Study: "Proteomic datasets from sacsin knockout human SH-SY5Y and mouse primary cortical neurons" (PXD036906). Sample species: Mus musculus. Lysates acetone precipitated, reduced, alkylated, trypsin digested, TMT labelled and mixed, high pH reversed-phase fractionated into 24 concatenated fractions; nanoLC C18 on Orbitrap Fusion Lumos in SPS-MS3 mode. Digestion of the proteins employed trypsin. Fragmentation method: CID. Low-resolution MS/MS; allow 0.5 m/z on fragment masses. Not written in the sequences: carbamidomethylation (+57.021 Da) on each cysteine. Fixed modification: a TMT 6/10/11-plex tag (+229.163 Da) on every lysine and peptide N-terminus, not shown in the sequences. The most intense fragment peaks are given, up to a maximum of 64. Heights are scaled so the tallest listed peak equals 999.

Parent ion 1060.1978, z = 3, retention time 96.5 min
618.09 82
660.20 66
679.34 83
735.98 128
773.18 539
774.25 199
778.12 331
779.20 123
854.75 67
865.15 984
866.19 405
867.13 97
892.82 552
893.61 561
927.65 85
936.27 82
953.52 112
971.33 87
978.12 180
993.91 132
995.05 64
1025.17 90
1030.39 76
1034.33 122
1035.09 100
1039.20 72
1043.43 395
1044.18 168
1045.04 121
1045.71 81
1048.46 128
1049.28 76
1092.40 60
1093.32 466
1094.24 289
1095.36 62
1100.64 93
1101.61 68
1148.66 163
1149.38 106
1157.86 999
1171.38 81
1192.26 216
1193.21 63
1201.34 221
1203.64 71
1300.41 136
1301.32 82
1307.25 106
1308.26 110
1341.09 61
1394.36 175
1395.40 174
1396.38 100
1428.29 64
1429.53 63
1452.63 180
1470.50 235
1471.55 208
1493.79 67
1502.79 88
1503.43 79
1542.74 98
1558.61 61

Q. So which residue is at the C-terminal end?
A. Arginine, symbol R.

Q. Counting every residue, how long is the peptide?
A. A total of 27 residues.

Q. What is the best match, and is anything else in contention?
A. TQSNLPTSLEGLSNLSDVDLSCNDLTR - 0.99

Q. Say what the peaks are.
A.
1157.86,b(20)++
865.15,y(7)
892.82,b(15)++
773.18,b(5)
1093.32,y(9)
866.19,y(7) isotope
1043.43,b(18)++
778.12,y(6)
1094.24,y(9) isotope
1470.50,b(12)
1201.34,b(21)++
1192.26,y(10)
1471.55,b(12) isotope
774.25,b(5) isotope
978.12,y(8)
1452.63,b(12)-H2O or b(25)++
1394.36,y(12)
1300.41,b(10)
993.91,b(17)++
1034.33,b(18)-H2O++
1307.25,y(11)
1502.79,b(26)++
971.33,b(7)
1301.32,b(10) isotope
936.27,b(16)++
618.09,y(5)
1171.38,b(9)
1030.39,a(8)
1203.64,y(22)++
854.75,y(15)++
660.20,b(4)
1193.21,y(10) isotope